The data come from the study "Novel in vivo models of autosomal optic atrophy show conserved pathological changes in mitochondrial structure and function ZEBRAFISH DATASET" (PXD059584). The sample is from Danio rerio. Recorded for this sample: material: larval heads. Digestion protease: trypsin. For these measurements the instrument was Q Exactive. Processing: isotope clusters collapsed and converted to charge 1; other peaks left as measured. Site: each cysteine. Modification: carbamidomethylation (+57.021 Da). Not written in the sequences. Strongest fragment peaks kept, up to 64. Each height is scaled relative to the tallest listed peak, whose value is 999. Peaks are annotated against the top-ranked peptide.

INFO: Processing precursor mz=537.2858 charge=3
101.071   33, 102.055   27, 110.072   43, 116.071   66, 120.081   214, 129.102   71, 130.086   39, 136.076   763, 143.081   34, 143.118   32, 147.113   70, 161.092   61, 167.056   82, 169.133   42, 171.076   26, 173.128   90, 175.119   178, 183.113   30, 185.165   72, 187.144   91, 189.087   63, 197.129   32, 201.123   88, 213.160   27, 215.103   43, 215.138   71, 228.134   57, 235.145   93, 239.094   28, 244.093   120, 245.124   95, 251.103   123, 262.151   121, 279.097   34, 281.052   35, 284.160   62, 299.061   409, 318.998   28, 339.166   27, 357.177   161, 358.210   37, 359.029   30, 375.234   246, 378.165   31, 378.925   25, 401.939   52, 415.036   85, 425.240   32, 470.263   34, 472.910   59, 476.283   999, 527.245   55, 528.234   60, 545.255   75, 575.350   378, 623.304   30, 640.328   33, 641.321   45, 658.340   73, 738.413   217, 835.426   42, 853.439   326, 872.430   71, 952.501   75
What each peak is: 175.12 (y1), 262.15 (y2), 375.23 (y3), 476.28 (y4), 575.35 (y5), 738.41 (y6), 853.44 (y7), 952.50 (y8), 189.09 (b2), 545.26 (b5), 658.34 (b6), 872.43 (b8), 245.12 (y2-NH3), 358.21 (y3-NH3), 835.43 (y7-H2O), 171.08 (b2-H2O), 284.16 (b3-H2O), 527.25 (b5-H2O), 528.23 (b5-NH3), 640.33 (b6-H2O), 161.09 (a2), 173.13 (internal VT-CO), 183.11 (internal VT-H2O), 185.17 (internal LV-CO), 187.14 (internal TL-CO), 197.13 (internal TL-H2O), 201.12 (internal VT), 213.16 (internal LV), 215.10 (internal VD), 215.14 (internal TL), 228.13 (internal LN), 244.09 (internal NE), 251.10 (internal DY-CO), 279.10 (internal DY), 339.17 (internal LNE-H2O), 357.18 (internal LNE), 378.17 (internal VDY), 470.26 (internal LNEL), 102.06 (E immonium), 136.08 (Y immonium)
ID: STLNELVDYVTLSR
Confidence: very strong
Other candidates: -
Modified residues: none
Chemical formula: C70H116N18O25
Calculated monoisotopic mass: 1608.8359 Da
Explained intensity: 76%
Bonds covered: 10 of 13
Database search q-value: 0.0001
Protein match: Serine/threonine protein phosphatase 2A regulatory subunit (ppp2r5ea, Q8AXX6)
Residues: 91-104
Organism: Danio rerio
Precursor neutral mass: 1608.836 Da
Order not shown by the fragments: S1-T2, L3-E5